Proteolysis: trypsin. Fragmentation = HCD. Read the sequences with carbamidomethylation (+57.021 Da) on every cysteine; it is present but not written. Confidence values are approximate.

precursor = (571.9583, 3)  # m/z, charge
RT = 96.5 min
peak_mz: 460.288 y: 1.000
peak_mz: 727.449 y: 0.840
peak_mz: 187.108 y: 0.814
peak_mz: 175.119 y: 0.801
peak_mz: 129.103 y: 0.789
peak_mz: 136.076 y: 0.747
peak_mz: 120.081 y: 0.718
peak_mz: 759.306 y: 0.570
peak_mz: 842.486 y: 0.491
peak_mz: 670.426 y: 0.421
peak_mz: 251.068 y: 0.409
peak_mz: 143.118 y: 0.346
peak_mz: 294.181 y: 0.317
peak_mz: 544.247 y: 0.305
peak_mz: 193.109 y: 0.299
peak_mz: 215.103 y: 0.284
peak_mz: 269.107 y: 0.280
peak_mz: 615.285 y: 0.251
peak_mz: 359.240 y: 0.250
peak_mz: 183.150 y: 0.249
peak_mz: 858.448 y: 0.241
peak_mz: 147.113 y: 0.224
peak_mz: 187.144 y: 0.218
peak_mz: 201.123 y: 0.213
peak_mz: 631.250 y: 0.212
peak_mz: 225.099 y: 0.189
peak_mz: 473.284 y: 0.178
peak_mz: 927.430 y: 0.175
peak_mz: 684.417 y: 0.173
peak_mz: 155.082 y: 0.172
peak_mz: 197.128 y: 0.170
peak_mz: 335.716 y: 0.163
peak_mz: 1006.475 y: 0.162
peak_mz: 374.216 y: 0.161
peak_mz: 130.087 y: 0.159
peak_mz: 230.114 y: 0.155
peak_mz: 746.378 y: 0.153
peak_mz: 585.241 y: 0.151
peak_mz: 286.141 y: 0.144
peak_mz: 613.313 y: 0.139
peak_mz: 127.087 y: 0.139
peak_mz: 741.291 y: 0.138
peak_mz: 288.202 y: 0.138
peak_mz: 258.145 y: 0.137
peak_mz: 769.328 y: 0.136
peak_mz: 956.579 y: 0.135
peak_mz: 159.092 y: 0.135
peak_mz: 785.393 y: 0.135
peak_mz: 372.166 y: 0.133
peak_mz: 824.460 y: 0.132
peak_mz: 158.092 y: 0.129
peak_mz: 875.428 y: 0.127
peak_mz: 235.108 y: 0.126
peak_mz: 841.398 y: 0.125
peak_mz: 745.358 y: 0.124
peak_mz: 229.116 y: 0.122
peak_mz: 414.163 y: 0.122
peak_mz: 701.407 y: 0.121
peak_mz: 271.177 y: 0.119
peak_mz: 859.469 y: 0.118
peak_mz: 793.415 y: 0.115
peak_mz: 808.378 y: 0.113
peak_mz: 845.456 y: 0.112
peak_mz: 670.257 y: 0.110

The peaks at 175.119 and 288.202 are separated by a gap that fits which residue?
The gap comes to 113.083. The residue that fits is leucine or isoleucine (L/I), residue mass 113.084.

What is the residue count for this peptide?
A total of 16 residues.

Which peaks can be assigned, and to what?
imm. F	120.081
y1-NH3	158.092
y1	175.119
b2	235.108
y2-NH3	271.177
int LDG	286.141
y2	288.202
y6 2+	335.716
y3	359.240
b3	372.166
y4	460.288
b6	631.250
y6	670.426
y7	727.449
b7-H2O	741.291
b7	759.306
y8-H2O	824.460

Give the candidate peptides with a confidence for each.
FSHSGN(deam)QLDGPITALR
Reliability: good, 95%

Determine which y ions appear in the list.
y1, y2, y3, y4, y6 and y7.